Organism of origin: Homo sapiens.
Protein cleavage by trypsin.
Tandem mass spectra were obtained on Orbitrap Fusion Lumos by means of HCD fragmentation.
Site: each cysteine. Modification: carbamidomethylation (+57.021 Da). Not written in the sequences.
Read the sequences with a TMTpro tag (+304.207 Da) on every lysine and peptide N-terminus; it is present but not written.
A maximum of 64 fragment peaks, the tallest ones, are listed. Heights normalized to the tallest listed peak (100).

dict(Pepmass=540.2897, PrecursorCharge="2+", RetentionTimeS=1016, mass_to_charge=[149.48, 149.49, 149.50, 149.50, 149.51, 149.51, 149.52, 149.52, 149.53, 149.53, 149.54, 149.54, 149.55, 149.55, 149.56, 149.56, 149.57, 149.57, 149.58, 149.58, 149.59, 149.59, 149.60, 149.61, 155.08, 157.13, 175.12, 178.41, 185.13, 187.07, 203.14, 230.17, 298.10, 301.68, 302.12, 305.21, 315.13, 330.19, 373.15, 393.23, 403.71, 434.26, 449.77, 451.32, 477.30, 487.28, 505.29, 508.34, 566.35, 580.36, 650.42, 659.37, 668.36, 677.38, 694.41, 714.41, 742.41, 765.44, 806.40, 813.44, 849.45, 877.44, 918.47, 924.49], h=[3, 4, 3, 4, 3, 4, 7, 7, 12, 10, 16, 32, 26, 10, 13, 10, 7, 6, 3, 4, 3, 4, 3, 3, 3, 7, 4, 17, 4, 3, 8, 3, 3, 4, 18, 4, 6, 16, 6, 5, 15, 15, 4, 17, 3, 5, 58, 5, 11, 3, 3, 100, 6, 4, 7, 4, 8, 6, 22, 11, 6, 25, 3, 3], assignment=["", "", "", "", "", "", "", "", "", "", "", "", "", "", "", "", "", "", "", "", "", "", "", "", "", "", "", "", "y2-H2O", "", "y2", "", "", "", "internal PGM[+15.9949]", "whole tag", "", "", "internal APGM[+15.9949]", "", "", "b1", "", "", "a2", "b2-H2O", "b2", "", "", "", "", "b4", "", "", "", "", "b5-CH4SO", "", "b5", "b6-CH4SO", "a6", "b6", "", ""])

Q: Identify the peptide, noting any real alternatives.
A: EAPGM[+15.9949]ALA
P(correct): 98%

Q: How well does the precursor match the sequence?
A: Taking 540.2899 as the calculated m/z, the error equals -0.5 ppm.